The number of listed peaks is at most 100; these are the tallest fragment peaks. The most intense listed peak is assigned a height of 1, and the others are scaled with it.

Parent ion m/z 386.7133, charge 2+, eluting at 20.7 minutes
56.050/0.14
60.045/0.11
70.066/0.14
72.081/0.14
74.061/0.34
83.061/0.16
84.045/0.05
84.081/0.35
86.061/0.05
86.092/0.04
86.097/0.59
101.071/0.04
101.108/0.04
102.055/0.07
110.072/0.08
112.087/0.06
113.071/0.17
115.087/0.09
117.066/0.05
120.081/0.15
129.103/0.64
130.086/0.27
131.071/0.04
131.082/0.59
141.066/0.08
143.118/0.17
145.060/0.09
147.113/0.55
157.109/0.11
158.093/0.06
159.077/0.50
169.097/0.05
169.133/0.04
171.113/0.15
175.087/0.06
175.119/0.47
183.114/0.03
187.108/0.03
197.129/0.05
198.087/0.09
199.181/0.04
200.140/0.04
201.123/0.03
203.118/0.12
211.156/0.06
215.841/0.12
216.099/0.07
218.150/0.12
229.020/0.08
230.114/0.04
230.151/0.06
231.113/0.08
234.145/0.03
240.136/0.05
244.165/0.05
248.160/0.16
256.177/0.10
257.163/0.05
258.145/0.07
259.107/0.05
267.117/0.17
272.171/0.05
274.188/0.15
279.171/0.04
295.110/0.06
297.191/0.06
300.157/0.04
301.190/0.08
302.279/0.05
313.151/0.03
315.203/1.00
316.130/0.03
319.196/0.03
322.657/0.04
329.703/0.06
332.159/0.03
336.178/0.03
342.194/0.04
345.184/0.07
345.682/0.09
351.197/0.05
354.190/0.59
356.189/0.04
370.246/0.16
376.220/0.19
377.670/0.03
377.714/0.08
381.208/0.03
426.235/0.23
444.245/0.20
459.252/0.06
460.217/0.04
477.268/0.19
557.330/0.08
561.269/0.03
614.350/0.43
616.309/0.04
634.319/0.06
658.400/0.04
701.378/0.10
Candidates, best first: {"ASGIEPAK": "near certain, 99%"}
Modified residues: none
Theoretical neutral mass: 771.4127 Da
Error: -0.8 ppm
Share of listed intensity explained: 55%
Backbone bonds with an ion: 7 of 7
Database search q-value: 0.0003
Protein match: glycerophosphodiester phosphodiesterase (Esi_0132_0008, D8LEK2)
Protein positions: 250-257
Neutral mass: 771.412 Da
Identified fragments:
| m/z | ion |
|---|---|
| 60.045 | imm S |
| 70.066 | imm P |
| 84.045 | imm E-H2O |
| 84.081 | imm K-NH3 |
| 86.097 | imm L/I |
| 101.108 | imm K |
| 102.055 | imm E |
| 117.066 | internal SG-CO |
| 129.103 | y1-H2O |
| 130.086 | y1-NH3 |
| 131.082 | a2 |
| 141.066 | b2-H2O |
| 143.118 | internal GI-CO |
| 145.060 | internal SG |
| 147.113 | y1 |
| 159.077 | b2 |
| 169.097 | internal PA |
| 171.113 | internal GI |
| 198.087 | b3-H2O |
| 200.140 | y2-H2O |
| 201.123 | y2-NH3 |
| 216.099 | b3 |
| 218.150 | y2 |
| 240.136 | internal SGI-H2O |
| 258.145 | internal SGI |
| 279.171 | y5++ |
| 297.191 | y3-H2O |
| 300.157 | internal GIE |
| 315.203 | y3 |
| 342.194 | y7-H2O++ |
| 351.197 | y7++ |
| 426.235 | y4-H2O |
| 444.245 | y4 |
| 557.330 | y5 |
| 614.350 | y6 |
| 701.378 | y7 |

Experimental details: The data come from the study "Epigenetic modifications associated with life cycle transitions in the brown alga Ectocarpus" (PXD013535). Organism: Ectocarpus siliculosus. Conditions of this sample: strain: Ec32; material: histones from isolated nuclei; extract: acid-extracted histones, SDS-PAGE gel band, protease digest. Cleavage enzyme: trypsin. The mass spectrometer used was Q Exactive HF-X, with HCD as the fragmentation method.